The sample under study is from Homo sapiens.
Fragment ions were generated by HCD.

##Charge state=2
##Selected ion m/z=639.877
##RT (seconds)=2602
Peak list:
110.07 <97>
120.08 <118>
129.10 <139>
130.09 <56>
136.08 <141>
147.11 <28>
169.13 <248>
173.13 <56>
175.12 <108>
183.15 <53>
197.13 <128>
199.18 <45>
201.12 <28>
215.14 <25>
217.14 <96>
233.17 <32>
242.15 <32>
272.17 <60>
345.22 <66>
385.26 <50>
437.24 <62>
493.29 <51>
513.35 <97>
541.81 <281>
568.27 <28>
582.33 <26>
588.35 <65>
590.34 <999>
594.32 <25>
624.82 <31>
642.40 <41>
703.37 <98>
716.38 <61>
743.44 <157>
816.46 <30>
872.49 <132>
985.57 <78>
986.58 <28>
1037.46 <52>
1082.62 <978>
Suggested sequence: VPPLETEKLPR
Confidence in the match: 0.99
PTMs: none
Calculated mass: 1277.7343 Da
Matched intensity: 69%
Protein's organism: Homo sapiens
Peak labels: a2 at 169.13, y1 at 175.12, b2 at 197.13, y2 at 272.17, y3 at 385.26, y8^2 at 493.29, y4 at 513.35, y9^2 at 541.81, y10^2 at 590.34, y5 at 642.40, y6 at 743.44, y7 at 872.49, y8 at 985.57, y9 at 1082.62